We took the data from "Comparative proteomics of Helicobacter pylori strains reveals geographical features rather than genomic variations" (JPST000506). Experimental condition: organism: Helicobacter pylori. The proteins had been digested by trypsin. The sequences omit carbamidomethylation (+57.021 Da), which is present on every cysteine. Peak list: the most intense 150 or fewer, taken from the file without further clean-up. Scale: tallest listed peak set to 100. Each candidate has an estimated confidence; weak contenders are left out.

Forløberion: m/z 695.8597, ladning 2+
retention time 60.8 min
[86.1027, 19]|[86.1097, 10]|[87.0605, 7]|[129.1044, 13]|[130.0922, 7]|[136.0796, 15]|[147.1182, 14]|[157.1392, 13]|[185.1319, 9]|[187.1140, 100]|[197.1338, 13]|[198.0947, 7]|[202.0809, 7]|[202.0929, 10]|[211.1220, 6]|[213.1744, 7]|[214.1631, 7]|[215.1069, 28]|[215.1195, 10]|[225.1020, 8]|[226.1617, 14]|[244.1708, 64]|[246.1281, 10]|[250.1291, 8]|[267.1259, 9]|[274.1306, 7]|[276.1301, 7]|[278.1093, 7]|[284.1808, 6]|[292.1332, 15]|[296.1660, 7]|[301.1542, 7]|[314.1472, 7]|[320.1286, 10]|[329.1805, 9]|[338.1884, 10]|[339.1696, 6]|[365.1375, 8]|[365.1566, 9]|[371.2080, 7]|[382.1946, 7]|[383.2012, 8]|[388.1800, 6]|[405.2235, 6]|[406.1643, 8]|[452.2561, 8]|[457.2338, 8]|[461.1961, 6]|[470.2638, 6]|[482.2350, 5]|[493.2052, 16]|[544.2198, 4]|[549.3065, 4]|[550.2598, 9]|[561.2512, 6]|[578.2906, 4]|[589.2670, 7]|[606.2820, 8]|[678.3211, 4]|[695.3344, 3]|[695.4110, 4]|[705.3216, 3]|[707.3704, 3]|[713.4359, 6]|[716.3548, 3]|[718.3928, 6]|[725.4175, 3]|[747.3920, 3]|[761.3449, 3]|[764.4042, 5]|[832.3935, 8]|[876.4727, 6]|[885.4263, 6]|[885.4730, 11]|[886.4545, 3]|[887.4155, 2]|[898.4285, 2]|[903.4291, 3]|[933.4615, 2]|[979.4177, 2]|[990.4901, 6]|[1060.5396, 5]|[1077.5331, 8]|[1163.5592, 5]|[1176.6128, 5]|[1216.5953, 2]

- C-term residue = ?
  K, that is, lysine.

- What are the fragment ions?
  147.1182,y1 +K
244.1708,y2 +P
713.4359,y6
876.4727,y7 +Y
990.4901,y8 +N
1077.5331,y9 +S
1176.6128,y10 +V
215.1069,b2 +DV
678.3211,b6
129.1044,y1-H2O
130.0922,y1-NH3
226.1617,y2-H2O
1060.5396,y9-NH3
296.1660,b3-H2O
383.2012,b4-H2O
187.1140,a2
301.1542,int. VSN
365.1566,int. SNY
405.2235,int. YQI
470.2638,int. QILD
493.2052,int. SNYQ
136.0796,immonium Y

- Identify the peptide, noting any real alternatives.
  1. DVVSNYQILDPK 99%